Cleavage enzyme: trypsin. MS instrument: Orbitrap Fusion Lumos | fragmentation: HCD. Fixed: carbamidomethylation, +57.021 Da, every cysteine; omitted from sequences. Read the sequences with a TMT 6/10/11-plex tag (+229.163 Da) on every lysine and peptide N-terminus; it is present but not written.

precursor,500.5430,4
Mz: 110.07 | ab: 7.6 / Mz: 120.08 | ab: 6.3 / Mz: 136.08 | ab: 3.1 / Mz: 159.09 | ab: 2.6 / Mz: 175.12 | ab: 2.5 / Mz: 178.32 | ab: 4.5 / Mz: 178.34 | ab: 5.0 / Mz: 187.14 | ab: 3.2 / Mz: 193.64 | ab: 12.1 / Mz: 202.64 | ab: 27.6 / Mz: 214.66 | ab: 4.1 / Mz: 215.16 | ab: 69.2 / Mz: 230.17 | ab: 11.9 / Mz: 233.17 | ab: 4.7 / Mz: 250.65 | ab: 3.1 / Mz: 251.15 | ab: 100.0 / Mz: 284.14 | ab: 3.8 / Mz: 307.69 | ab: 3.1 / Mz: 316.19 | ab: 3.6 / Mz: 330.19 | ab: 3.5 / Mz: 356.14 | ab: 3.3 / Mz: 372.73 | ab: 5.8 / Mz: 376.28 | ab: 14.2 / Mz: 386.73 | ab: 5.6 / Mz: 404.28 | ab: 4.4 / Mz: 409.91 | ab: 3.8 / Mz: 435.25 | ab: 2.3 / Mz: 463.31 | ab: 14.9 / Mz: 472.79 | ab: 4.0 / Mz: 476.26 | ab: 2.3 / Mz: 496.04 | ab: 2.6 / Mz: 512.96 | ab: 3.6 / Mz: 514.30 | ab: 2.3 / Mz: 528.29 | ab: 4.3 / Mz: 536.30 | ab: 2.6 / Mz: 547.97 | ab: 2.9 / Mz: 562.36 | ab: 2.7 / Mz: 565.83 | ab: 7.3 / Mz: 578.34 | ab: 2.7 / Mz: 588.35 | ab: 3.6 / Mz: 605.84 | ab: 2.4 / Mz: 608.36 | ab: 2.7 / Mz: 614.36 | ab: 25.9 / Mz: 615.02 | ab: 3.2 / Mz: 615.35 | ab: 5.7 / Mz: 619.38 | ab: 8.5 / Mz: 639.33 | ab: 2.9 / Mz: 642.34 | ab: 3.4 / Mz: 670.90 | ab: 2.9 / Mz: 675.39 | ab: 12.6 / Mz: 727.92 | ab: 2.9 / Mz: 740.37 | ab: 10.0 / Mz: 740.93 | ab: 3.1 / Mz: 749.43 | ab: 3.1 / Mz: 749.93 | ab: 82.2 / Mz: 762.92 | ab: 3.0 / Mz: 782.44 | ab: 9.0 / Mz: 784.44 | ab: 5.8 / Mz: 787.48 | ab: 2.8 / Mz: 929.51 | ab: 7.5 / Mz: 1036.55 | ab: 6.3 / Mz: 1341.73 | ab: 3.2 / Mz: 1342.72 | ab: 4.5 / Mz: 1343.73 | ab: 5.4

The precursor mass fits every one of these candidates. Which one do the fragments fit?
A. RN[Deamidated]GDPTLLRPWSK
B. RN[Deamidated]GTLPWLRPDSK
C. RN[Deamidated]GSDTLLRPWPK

Which one? B, RN[Deamidated]GTLPWLRPDSK. The counts of b and y ions that match are 6 for A, 17 for B and 4 for C.

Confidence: 0.99
Peak identities: 159.09 (immonium W), 193.64 (b1 2+), 230.17 (tag ion), 251.15 (b2 2+), 284.14 (int PW), 330.19 (b4 2+), 376.28 (y1), 386.73 (b5 2+), 409.91 (y8 3+), 435.25 (b6 2+), 463.31 (y2), 472.79 (y6 2+), 496.04 (precursor-H2O 4+), 512.96 (b11 3+), 528.29 (b7 2+), 565.83 (y7 2+), 578.34 (y3), 605.84 (y8-NH3 2+), 614.36 (y8 2+), 642.34 (b4-NH3), 670.90 (y9 2+), 675.39 (y4), 740.93 (y11-H2O 2+), 749.93 (y11 2+)